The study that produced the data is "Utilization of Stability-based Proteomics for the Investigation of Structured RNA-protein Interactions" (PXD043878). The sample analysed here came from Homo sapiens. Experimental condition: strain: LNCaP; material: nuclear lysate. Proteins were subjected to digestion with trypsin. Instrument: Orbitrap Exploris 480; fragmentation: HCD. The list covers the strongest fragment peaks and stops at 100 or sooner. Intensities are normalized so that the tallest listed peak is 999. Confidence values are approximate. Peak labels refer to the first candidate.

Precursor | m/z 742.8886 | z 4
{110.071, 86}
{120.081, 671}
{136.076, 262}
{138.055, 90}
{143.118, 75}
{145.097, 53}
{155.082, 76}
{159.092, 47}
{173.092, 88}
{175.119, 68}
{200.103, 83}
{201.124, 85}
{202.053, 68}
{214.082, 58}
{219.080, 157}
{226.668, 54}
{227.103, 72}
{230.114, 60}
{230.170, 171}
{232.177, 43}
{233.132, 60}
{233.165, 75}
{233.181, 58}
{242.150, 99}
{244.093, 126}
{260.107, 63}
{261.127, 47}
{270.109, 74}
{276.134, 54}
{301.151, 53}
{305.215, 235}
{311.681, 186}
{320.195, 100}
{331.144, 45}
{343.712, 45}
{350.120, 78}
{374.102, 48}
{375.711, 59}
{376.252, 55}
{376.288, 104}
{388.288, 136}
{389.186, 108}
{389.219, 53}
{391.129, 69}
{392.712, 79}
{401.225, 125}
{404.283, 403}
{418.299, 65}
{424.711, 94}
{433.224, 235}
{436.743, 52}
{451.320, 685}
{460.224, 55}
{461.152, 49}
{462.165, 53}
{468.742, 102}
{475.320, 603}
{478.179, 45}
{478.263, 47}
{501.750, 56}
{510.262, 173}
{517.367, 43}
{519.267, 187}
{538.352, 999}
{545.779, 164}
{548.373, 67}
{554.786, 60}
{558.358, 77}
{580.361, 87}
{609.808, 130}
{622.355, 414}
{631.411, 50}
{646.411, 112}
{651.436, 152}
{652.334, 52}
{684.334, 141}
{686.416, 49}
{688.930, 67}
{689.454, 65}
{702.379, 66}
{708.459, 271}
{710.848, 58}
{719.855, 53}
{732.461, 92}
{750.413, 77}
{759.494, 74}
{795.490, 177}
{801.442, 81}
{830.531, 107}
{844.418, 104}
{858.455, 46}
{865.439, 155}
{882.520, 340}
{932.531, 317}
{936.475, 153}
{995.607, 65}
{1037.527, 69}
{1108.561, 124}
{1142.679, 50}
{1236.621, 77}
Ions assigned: 451.320 is y1 +K[+304.2071], 538.352 is y2 +S, 651.436 is y3 +L, 708.459 is y4 +G, 795.490 is y5 +S, 882.520 is y6 +S, 995.607 is y7 +I, 1142.679 is y8 +F, 801.442 is y12²⁺, 404.283 is b1 +[+304.2071]-V, 475.320 is b2 +A, 622.355 is b3 +M[+15.9949], 750.413 is b4 +Q, 865.439 is b5 +D, 936.475 is b6 +A, 1037.527 is b7 +T, 1108.561 is b8 +A, 1236.621 is b9 +Q, 858.455 is y13-NH3²⁺, 558.358 is b3-CH4SO, 686.416 is b4-CH4SO, 376.288 is a1, 145.097 is int(AT-CO), 155.082 is int(AT-H2O), 173.092 is int(AT), 200.103 is int(AQ), 201.124 is int(IS), 219.080 is int(AM[+15.9949]), 233.132 is int(M[+15.9949]L-CO), 242.150 is int(LQ), 244.093 is int(QD), 260.107 is int(QM), 261.127 is int(M[+15.9949]L), 276.134 is int(QF), 301.151 is int(TAQ), 331.144 is int(AQM), 350.120 is int(MAM[+15.9949]), 389.186 is int(M[+15.9949]LQ), 389.219 is int(LQF), 391.129 is int(M[+15.9949]QD), 460.224 is int(AM[+15.9949]LQ), 462.165 is int(AM[+15.9949]QD), 478.179 is int(QMAM[+15.9949]), 120.081 is F immonium, 305.215 is tag ion
Rank 1: [+304.2071]-VAM[+15.9949]QDATAQMAM[+15.9949]LQFISSGLSK[+304.2071] 98%
Mass error: -3.8 ppm; Matched intensity: 60%; Backbone bonds with an ion: 18 of 21; Species: Homo sapiens; Neutral mass: 2967.525 Da; Residues the ladder does not order: A11-Q14